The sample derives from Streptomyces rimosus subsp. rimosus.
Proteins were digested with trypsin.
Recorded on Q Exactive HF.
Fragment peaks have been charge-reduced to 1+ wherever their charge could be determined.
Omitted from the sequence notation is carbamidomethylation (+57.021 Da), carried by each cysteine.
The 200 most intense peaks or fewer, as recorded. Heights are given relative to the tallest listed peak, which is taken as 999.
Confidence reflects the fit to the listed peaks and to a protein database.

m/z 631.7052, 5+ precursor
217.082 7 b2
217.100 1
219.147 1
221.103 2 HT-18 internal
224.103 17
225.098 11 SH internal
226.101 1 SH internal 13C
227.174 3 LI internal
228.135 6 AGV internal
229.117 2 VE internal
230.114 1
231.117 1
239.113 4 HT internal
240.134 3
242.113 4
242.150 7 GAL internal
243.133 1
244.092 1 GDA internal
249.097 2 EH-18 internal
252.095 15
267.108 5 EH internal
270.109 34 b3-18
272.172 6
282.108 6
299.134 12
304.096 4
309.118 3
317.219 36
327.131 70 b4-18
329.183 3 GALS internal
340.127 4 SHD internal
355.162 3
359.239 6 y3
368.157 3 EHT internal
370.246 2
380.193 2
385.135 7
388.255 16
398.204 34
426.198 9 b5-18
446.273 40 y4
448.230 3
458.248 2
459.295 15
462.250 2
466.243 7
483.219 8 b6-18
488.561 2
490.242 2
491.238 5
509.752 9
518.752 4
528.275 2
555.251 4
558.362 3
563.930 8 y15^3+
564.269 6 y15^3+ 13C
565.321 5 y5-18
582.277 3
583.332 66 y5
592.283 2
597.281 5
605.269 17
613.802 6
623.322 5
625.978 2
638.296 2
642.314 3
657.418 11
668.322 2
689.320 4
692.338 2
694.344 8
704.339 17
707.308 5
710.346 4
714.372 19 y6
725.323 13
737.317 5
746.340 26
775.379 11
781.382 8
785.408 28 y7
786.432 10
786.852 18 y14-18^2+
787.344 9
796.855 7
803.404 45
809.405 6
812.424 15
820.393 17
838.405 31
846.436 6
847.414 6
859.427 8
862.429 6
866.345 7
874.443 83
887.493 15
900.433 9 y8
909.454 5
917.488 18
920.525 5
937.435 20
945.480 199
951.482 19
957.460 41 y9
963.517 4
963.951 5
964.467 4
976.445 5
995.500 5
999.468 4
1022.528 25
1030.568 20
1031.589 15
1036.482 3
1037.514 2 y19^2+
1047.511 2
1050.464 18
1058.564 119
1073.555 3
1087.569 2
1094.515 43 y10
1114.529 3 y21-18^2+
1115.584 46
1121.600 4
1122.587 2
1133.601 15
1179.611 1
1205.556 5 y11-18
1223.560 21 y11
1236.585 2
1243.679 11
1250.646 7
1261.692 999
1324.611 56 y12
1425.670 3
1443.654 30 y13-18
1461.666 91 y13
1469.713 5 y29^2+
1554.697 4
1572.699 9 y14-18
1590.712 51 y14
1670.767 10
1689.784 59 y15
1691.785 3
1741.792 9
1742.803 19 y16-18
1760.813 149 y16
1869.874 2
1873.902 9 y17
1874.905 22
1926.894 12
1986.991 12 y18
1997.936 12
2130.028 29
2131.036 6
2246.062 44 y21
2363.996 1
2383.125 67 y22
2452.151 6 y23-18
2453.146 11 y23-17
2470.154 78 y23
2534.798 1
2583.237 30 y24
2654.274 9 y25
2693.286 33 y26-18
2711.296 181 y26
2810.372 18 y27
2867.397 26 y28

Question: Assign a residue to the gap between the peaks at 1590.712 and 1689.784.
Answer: The residue mass of valine (V) is 99.068, which matches the gap of 99.072.

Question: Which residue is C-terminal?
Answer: That is arginine (R).

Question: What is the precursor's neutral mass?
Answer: Take the m/z, subtract 1.00728, multiply what remains by 5, and you get 3153.490 Da.

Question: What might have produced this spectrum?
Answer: ESAGVGALSHDGSLIAVEHTEHGDAMHSAIR, probability 99%